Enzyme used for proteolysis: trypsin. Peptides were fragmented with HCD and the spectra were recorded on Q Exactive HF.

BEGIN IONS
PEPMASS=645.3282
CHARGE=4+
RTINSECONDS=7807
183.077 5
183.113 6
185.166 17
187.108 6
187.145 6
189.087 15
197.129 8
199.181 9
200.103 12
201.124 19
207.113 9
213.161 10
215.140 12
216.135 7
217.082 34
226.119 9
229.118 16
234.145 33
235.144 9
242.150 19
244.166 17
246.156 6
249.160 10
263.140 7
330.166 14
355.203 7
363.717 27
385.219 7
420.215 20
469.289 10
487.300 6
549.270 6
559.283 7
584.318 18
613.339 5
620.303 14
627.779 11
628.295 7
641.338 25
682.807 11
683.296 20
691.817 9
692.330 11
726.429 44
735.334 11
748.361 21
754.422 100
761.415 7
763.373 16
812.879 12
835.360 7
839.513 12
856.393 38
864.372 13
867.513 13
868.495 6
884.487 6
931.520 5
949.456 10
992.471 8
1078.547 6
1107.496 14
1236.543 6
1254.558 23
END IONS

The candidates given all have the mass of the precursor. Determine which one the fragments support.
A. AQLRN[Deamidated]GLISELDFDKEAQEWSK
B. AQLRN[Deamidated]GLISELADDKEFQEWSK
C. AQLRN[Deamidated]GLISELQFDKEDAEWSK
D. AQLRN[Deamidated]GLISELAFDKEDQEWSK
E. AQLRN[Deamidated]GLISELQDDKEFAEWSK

(C)

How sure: 98%
Assignments: 183.077 (b2-NH3+), 183.113 (internal-IS-H2O), 189.087 (internal-SE-CO), 200.103 (b2+), 201.124 (internal-IS), 216.135 (y2-H2O+), 217.082 (internal-SE), 234.145 (y2+), 235.144 (b4++), 242.150 (internal-QL), 330.166 (internal-ISE), 385.219 (internal-LRN[Deamidated]), 469.289 (b4+), 549.270 (y4+), 584.318 (b5+), 613.339 (a6+), 620.303 (y5+), 627.779 (y10++), 641.338 (b6+), 682.807 (y11-H2O++), 683.296 (y11-NH3++), 691.817 (y11++), 726.429 (a7+), 735.334 (y6+), 748.361 (y12++), 754.422 (b7+), 812.879 (y13++), 839.513 (a8+), 856.393 (y14++), 864.372 (y7+), 867.513 (b8+), 992.471 (y8+), 1107.496 (y9+), 1236.543 (y10-H2O+), 1254.558 (y10+)